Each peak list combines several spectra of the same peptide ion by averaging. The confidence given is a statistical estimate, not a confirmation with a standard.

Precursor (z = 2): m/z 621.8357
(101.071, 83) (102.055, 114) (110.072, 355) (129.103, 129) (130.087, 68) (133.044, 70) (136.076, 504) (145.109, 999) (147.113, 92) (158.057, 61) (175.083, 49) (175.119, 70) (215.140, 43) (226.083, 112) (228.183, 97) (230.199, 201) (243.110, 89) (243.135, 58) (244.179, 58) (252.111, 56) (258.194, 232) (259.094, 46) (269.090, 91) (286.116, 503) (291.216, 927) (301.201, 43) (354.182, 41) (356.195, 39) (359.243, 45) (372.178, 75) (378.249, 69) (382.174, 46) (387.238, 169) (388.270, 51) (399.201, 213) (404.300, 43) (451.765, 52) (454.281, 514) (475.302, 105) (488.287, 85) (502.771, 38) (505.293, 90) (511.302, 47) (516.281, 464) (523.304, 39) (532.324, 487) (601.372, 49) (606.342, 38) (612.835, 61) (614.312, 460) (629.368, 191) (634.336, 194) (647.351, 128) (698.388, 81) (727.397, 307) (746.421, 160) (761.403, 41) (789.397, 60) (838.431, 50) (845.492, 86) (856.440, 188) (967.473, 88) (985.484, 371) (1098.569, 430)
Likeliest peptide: [iTRAQ4plex]-IEELC[Carbamidomethyl]YK[iTRAQ4plex] (99%)
Elemental formula: C50[13C]6H91N11[15N]2O16S; Monoisotopic mass: 1241.6569 Da; Explained intensity: 59%; Species: Plasmodium falciparum
Interpreted peaks: 102.055 = imm(E) | 133.044 = imm(C(cam)) | 136.076 = imm(Y) | 145.109 = tag ion | 215.140 = EL-28 internal | 230.199 = a1 | 243.135 = EL internal | 258.194 = b1 | 259.094 = EE internal | 291.216 = y1 | 359.243 = a2 | 372.178 = EEL internal | 387.238 = b2 | 454.281 = y2 | 488.287 = a3 | 516.281 = b3 | 601.372 = a4 | 612.835 = parent-18^2+ | 614.312 = y3 | 629.368 = b4 | 727.397 = y4 | 761.403 = a5 | 789.397 = b5 | 838.431 = y5-18 | 856.440 = y5 | 967.473 = y6-18 | 985.484 = y6

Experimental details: The sample analysed here came from Plasmodium falciparum. MS2 fragmentation method: HCD.